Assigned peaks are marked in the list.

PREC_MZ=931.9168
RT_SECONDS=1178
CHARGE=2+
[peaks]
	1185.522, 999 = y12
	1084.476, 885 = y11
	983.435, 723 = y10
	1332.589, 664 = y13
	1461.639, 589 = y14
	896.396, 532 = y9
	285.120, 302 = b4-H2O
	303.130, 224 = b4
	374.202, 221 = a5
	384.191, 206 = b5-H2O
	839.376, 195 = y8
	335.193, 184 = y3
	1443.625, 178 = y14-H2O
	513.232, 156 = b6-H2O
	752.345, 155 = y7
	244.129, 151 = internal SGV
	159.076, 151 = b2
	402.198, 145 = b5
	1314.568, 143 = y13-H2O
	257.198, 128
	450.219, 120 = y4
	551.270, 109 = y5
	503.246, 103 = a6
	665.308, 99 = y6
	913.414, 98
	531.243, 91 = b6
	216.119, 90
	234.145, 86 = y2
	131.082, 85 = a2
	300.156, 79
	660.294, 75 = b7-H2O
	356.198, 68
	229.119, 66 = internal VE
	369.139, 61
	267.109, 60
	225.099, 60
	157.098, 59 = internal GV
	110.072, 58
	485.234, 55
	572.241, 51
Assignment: SASGVEFTTSGSSNTDTSK (0.99)
Elemental formula: C74H119N21O35
Calculated mass: 1861.8177 Da
Bonds covered: 15 of 18
Neutral mass: 1861.819 Da

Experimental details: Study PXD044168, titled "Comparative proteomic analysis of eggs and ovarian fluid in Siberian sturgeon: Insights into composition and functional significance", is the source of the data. Taxon: Acipenser baerii. Protease: trypsin. Spectra were acquired on Orbitrap Exploris 480.